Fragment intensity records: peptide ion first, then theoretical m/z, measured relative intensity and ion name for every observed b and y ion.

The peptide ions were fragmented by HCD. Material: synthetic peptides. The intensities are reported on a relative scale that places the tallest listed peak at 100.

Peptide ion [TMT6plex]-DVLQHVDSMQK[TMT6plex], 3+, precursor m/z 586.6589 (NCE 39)
345.197 | 13% <b1>
376.276 | 25% <y1>
411.737 | 34% <b5++>
444.266 | 28% <b2>
461.271 | 5% <b6++>
504.334 | 20% <y2>
518.785 | 17% <b7++>
537.284 | 4% <y7++>
557.350 | 48% <b3>
562.301 | 5% <b8++>
635.375 | 11% <y3>
685.408 | 100% <b4>
722.407 | 24% <y4>
822.467 | 5% <b5>
837.434 | 39% <y5>
936.502 | 12% <y6>
1073.561 | 2% <y7>

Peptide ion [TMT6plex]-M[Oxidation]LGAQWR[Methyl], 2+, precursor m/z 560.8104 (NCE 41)
189.135 | 100% <y1>
375.214 | 8% <y2>
377.206 | 9% <b1>
490.290 | 3% <b2>
503.272 | 4% <y3>
547.311 | 7% <b3>
574.310 | 11% <y4>
618.348 | 7% <b4>
631.331 | 36% <y5>
744.415 | 27% <y6>
746.407 | 7% <b5>

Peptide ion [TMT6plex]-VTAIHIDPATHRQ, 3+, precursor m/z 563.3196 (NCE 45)
147.076 | 3% <y1>
303.178 | 3% <y2>
329.239 | 14% <b1>
355.191 | 1% <y6++>
376.237 | 5% <b5++>
430.286 | 30% <b2>
440.236 | 4% <y3>
490.292 | 2% <b7++>
501.323 | 100% <b3>
541.284 | 5% <y4>
612.321 | 5% <y5>
614.407 | 61% <b4>
709.374 | 50% <y6>
751.466 | 3% <b5>
824.401 | 3% <y7>

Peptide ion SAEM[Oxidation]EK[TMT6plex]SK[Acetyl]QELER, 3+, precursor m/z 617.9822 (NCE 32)
159.076 | 46% <b2>
175.119 | 26% <y1>
288.119 | 25% <b3>
304.162 | 16% <y2>
417.246 | 24% <y3>
422.730 | 6% <y6++>
435.154 | 12% <b4>
461.231 | 14% <b6++>
466.246 | 2% <y7++>
546.288 | 42% <y4>
564.197 | 4% <b5>
589.800 | 8% <b8++>
644.875 | 68% <y8++>
674.347 | 100% <y5>
709.396 | 76% <y9++>
718.350 | 4% <b10++>
774.892 | 4% <b11++>
782.914 | 56% <y10++>
844.452 | 27% <y6>
847.435 | 51% <y11++>
921.455 | 5% <b6>
931.484 | 59% <y7>
1008.487 | 5% <b7>

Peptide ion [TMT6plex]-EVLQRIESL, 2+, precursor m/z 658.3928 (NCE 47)
132.102 | 15% <y1>
219.134 | 16% <y2>
348.177 | 1% <y3>
359.213 | 85% <b1>
428.266 | 15% <b5++>
458.281 | 100% <b2>
484.808 | 2% <b6++>
549.329 | 3% <b7++>
571.365 | 72% <b3>
592.845 | 1% <b8++>
617.362 | 5% <y5>
699.424 | 23% <b4>
745.420 | 8% <y6>
858.504 | 5% <y7>
957.573 | 9% <y8>

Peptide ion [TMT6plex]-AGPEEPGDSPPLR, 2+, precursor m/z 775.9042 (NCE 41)
175.119 | 29% <y1>
288.203 | 1% <y2>
301.207 | 24% <b1>
358.229 | 18% <b2>
385.256 | 5% <y3>
455.282 | 2% <b3>
482.309 | 27% <y4>
569.341 | 100% <y5>
584.324 | 21% <b4>
684.367 | 2% <y6>
713.367 | 33% <b5>
810.419 | 1% <b6>
838.442 | 25% <y8>
867.441 | 2% <b7>
967.484 | 5% <y9>
982.468 | 18% <b8>
1069.500 | 6% <b9>
1193.580 | 3% <y11>
1250.601 | 5% <y12>

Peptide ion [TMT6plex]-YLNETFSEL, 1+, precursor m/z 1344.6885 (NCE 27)
393.234 | 47% <b1>
506.318 | 51% <b2>
620.361 | 41% <b3>
749.403 | 86% <b4>
850.451 | 94% <b5>
952.462 | 4% <y8>
997.519 | 96% <b6>
1084.551 | 52% <b7>
1213.594 | 100% <b8>